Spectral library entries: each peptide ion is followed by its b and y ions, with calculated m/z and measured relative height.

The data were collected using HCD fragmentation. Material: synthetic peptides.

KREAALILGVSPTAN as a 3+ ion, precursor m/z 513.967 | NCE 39
133.061 100 y1
204.098 20 y2
243.145 1 b4^2+
278.664 1 b5^2+
285.203 1 b2
305.146 1 y3
335.206 7 b6^2+
391.748 9 b7^2+
402.198 9 y4
414.246 1 b3
448.290 3 b8^2+
476.801 9 b9^2+
485.283 2 b4
489.230 2 y5
526.335 4 b10^2+
556.320 6 b5
569.851 4 b11^2+
618.377 1 b12^2+
668.901 1 b13^2+
669.404 24 b6
758.404 1 y8
782.488 20 b7
895.572 6 b8
952.594 15 b9
1051.662 7 b10
1138.694 4 b11

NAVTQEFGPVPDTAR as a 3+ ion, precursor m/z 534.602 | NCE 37
175.119 39 y1
186.087 20 b2
246.156 11 y2
280.145 11 y5^2+
285.156 26 b3
347.204 13 y3
386.203 7 b4
462.231 5 y4
559.283 100 y5
643.305 12 b6
658.352 7 y6
755.405 7 y7
812.426 14 y8
847.394 7 b8
959.495 4 y9

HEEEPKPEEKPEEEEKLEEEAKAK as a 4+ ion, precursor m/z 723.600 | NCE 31
147.113 19 y1
218.150 32 y2
267.109 70 b2
346.245 9 y3
375.674 5 b6^2+
396.151 16 b3
417.282 16 y4
424.201 8 b7^2+
459.251 6 y8^2+
487.228 1 b12^3+
488.722 7 b8^2+
523.298 12 y9^2+
525.194 100 b4
530.242 2 b13^3+
546.325 9 y5
553.243 10 b9^2+
553.609 4 y14^3+
573.257 5 b14^3+
587.819 16 y10^2+
596.307 3 y15^3+
616.271 8 b15^3+
617.291 46 b10^2+
622.247 11 b5
639.321 4 y16^3+
652.341 6 y11^2+
658.969 29 b16^3+
665.817 4 b11^2+
675.367 22 y6
696.664 23 b17^3+
714.686 67 y18^3+
716.862 9 y12^2+
730.339 10 b12^2+
739.678 9 b18^3+
750.342 30 b6
781.383 3 y13^2+
782.692 3 b19^3+
789.736 20 y20^3+
794.860 6 b13^2+
804.410 40 y7
825.706 4 b20^3+
829.910 51 y14^2+
847.394 3 b7
849.385 7 b21^3+
859.381 17 b14^2+
875.764 17 y22^3+
892.084 6 b22^3+
893.957 9 y15^2+
915.763 5 b23^3+
917.494 34 y8
918.778 18 y23^3+
923.903 17 b15^2+
958.478 9 y16^2+
976.437 9 b8
987.950 7 b16^2+
1023.000 3 y17^2+
1045.589 6 y9
1071.526 39 y18^2+
1105.480 5 b9
1233.575 4 b10
1273.574 3 b21^2+
1658.812 5 y14

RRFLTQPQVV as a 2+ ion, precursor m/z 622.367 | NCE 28
217.155 7 y2
313.210 6 b2
401.738 13 b6^2+
442.266 30 y4
450.264 17 b7^2+
514.293 100 b8^2+
563.828 69 b9^2+
802.468 25 b6
1027.580 6 b8
1087.626 4 y9

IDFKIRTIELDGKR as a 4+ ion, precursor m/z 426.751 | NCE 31
152.111 2 y2^2+
175.119 36 y1
180.621 41 y3^2+
229.118 26 b2
238.135 21 y4^2+
294.677 14 y5^2+
303.214 4 y2
359.198 2 y6^2+
360.235 48 y3
363.212 2 y9^3+
372.885 2 b9^3+
400.907 3 y10^3+
437.761 5 b7^2+
443.605 27 y11^3+
475.262 84 y4
492.628 76 y12^3+
494.303 3 b8^2+
530.970 100 y13^3+
544.315 16 y9^2+
558.824 18 b9^2+
588.346 30 y5
600.857 91 y10^2+
664.904 74 y11^2+
672.880 3 b11^2+
717.389 15 y6
738.438 4 y12^2+
874.515 2 b7
1116.641 4 b9

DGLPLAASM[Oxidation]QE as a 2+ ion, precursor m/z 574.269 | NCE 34
148.060 100 y1
173.056 18 b2
276.119 49 y2
286.140 36 b3
383.193 17 b4
423.154 19 y3
496.277 7 b5
510.186 22 y4
567.314 9 b6
581.224 10 y5
638.351 4 b7
652.261 11 y6
725.383 3 b8
765.345 5 y7
862.398 41 y8

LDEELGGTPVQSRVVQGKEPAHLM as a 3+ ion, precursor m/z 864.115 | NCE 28
229.118 11 b2
358.161 10 b3
400.201 2 y3
487.203 23 b4
568.291 5 y5
600.288 7 b5
790.422 4 y14^2+
854.947 4 b16^2+
888.483 48 y16^2+
939.007 10 y17^2+
967.517 23 y18^2+
996.028 100 y19^2+
1052.570 31 y20^2+
1109.577 3 y10
1117.092 10 y21^2+
1181.613 8 y22^2+
1239.126 3 y23^2+

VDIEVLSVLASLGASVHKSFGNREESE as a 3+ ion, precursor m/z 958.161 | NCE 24
215.103 8 b2
328.187 11 b3
457.229 35 b4
556.298 32 b5
669.382 15 b6
753.353 6 y13^2+
756.414 8 b7
788.871 4 y14^2+
817.382 20 y15^2+
855.482 6 b8
873.924 10 y16^2+
917.440 34 y17^2+
952.958 52 y18^2+
968.566 4 b9
1009.500 83 y19^2+
1039.603 4 b10
1054.444 5 y9
1059.035 36 y20^2+
1102.551 100 y21^2+
1159.093 96 y22^2+
1208.627 32 y23^2+
1273.148 29 y24^2+
1329.690 3 y25^2+

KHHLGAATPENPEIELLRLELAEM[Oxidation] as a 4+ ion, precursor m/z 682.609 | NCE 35
166.053 100 y1
266.161 5 b2
295.096 10 y2
322.685 2 b6^2+
358.204 4 b7^2+
366.133 5 y3
403.220 4 b3
408.727 7 b8^2+
457.254 3 b9^2+
479.217 3 y4
516.304 5 b4
521.775 9 b10^2+
578.797 19 b11^2+
616.831 2 y10^2+
627.323 3 b12^2+
644.363 3 b6
691.844 14 b13^2+
707.392 1 b19^3+
715.400 6 b7
748.386 3 b14^2+
812.908 5 b15^2+
816.448 15 b8
877.445 4 y7
990.529 2 y8
1042.533 4 y18^2+
1042.543 4 b10
1125.105 4 b20^2+
1156.586 6 b11

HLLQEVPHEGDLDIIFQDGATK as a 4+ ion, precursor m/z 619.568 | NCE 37
147.113 29 y1
248.160 19 y2
251.150 100 b2
319.198 6 y3
364.234 12 b3
376.219 28 y4
383.690 4 y7^2+
477.761 8 b8^2+
491.246 33 y5
542.283 7 b9^2+
619.305 21 y6
621.336 22 b5
628.307 18 b11^2+
720.404 25 b6
742.362 36 b13^2+
742.374 36 y20^3+
743.371 14 b20^3+
766.373 50 y7
817.457 6 b7
879.457 13 y8
954.516 7 b8